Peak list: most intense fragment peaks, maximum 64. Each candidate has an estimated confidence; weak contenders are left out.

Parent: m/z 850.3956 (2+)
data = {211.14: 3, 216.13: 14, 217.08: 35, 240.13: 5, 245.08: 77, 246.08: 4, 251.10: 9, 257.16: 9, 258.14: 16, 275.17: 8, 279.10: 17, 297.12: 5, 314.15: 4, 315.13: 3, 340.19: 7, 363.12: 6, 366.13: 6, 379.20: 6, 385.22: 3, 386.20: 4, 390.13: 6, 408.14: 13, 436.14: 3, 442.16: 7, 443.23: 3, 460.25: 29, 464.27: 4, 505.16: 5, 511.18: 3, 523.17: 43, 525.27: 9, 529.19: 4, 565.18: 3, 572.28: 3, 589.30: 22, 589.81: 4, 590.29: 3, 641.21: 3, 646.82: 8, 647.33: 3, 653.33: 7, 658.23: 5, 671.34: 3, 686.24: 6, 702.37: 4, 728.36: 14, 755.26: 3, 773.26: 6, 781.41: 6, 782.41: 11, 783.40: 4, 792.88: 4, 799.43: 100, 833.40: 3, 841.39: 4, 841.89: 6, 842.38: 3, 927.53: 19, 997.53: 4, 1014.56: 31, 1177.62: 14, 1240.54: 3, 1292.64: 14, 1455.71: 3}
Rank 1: DEYDYSKPIEGQQK (near certain, 99%)
Modifications: none
Elemental formula: C74H110N18O28
Calculated mass: 1698.7737 Da
Share of listed intensity explained: 87%
Precursor neutral mass: 1698.777 Da
Cleavage: one end was not made by the enzyme
Order taken from the database: G11-Q12, Q13-K14
Peak assignments: 217.08 a2 | 245.08 b2 | 251.10 int(YS) | 257.16 y2-H2O | 258.14 y2-NH3 | 275.17 y2 | 279.10 int(YD) | 297.12 int(EGQ-H2O) | 315.13 int(EGQ) | 366.13 int(DYS) | 379.20 int(YSK) | 385.22 y3-H2O | 386.20 y3-NH3 | 390.13 b3-H2O | 408.14 b3 | 442.16 int(YDY) | 443.23 y4-NH3 | 460.25 y4 | 464.27 y8²⁺ | 505.16 b4-H2O | 523.17 b4 | 525.27 int(PIEGQ) | 529.19 int(YDYS) | 589.30 y5 | 646.82 y11²⁺ | 686.24 b5 | 702.37 y6 | 728.36 y12²⁺ | 755.26 b6-H2O | 773.26 b6 | 781.41 y7-H2O | 782.41 y7-NH3 | 792.88 y13²⁺ | 799.43 y7 | 841.39 p-H2O²⁺ | 841.89 p-NH3²⁺ | 927.53 y8 | 997.53 y9-NH3 | 1014.56 y9 | 1177.62 y10 | 1240.54 b10 | 1292.64 y11 | 1455.71 y12

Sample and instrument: Organism(s): Rattus norvegicus. Cleavage enzyme: trypsin. Instrument for these spectra: Q Exactive HF-X.